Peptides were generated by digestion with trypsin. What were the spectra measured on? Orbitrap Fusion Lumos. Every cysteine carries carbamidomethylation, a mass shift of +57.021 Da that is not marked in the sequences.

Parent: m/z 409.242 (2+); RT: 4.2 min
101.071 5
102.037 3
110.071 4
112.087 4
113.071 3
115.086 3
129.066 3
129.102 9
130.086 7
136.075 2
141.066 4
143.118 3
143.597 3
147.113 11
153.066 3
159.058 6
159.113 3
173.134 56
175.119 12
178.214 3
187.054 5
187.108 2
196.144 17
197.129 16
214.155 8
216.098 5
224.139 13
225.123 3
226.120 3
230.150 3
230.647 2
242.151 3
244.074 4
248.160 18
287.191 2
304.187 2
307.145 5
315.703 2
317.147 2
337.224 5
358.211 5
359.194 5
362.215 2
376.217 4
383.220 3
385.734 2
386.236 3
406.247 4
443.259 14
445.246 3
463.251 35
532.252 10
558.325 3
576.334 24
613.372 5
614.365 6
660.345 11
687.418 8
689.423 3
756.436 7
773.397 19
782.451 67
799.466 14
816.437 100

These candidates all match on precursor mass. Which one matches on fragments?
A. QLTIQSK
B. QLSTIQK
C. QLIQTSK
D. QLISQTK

Choice D (QLISQTK).

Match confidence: 99%
Explained peaks:
- 463.251: y4
- 576.334: y5
- 248.160: y2
- 224.139: b2-H2O
- 147.113: y1
- 129.102: y1-H2O
- 214.155: a2
- 130.086: y1-NH3
- 101.071: a1
- 359.194: y3-NH3
- 358.211: y3-H2O
- 337.224: b3-H2O
- 376.217: y3
- 558.325: y5-H2O
- 689.423: y6
- 230.150: y2-H2O
- 242.151: b2
- 225.123: b2-NH3
- 317.147: internal SQT